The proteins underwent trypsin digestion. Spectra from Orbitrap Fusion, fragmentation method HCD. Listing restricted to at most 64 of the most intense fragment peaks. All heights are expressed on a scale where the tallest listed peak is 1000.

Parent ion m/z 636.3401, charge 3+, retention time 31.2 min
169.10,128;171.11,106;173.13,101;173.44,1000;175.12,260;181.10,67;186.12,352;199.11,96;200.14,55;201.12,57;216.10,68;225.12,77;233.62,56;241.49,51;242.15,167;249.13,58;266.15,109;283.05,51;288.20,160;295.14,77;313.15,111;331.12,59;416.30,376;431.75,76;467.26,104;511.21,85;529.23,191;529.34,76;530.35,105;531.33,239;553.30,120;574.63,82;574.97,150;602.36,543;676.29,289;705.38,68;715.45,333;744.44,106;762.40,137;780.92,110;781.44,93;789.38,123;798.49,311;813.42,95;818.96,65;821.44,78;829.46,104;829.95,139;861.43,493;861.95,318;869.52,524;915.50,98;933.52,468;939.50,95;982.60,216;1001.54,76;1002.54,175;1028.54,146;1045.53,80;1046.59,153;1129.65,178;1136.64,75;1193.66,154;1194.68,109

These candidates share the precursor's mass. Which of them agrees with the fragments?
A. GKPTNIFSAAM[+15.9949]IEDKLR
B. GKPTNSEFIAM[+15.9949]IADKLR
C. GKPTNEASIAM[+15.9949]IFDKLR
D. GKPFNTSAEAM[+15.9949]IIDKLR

B, sequence GKPTNSEFIAM[+15.9949]IADKLR. Matched ions (b and y): 8 for A, 16 for B, 8 for C and 6 for D.

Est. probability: 99%
Explained peaks: 169.10 is b2-NH3, 171.11 is PT-CO internal, 175.12 is y1, 181.10 is PT-H2O internal, 186.12 is b2, 199.11 is PT internal, 200.14 is y3-NH3++, 216.10 is TN internal, 266.15 is b3-NH3, 288.20 is y2, 295.14 is PTN-H2O internal, 313.15 is PTN internal, 331.12 is NSE internal, 416.30 is y3, 431.75 is y7++, 467.26 is y8++, 529.23 is PTNSE internal, 531.33 is y4, 574.63 is y15+++, 574.97 is y15+++ 13C, 602.36 is y5, 676.29 is PTNSEF internal, 705.38 is y12++, 715.45 is y6, 762.40 is y13++, 798.49 is y7-CH4SO, 829.46 is y15-CH4SO++, 861.43 is y15++, 869.52 is y8-CH4SO, 915.50 is y8-H2O, 933.52 is y8, 982.60 is y9-CH4SO, 1045.53 is b10, 1046.59 is y9, 1193.66 is y10